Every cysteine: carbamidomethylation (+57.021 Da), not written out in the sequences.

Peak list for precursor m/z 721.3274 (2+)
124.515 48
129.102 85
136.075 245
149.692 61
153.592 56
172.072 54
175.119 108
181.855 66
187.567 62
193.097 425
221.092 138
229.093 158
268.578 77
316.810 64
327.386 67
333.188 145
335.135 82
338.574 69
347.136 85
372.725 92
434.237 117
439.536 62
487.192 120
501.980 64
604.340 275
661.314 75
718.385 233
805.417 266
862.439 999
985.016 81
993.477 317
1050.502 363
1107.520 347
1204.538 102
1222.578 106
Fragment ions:
ion	m/z
y1 +R	175.119
y3 +SA	333.188
y4 +T	434.237
y6 +GL	604.340
y7 +N	718.385
y8 +S	805.417
y9 +G	862.439
y10 +M	993.477
y11 +G	1050.502
y12 +G	1107.520
b2 +GY	221.092
b3 +N	335.135
y13-NH3	1204.538
a2	193.097
internal NG	172.072
internal NGG	229.093
Y immonium	136.075
Hits:
* GYNGGMGSNGLTSAR, 99%
Chemical formula: C57H92N20O22S
Theoretical neutral mass: 1440.6416 Da
Matched intensity: 77%
Backbone bonds with an ion: 11 of 14
Protein's organism: Flavobacterium johnsoniae
Precursor neutral mass: 1440.640 Da
Residues the ladder does not order: G1-Y2, G10-L11, S13-A14

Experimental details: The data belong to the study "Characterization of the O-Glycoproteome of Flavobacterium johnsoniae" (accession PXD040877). Taxon: Flavobacterium johnsoniae UW101. Recorded for this sample: strain: UW101; extract: SDS-PAGE gel bands, trypsin digest. Enzyme used for proteolysis: trypsin. MS/MS acquired on Orbitrap Fusion Lumos.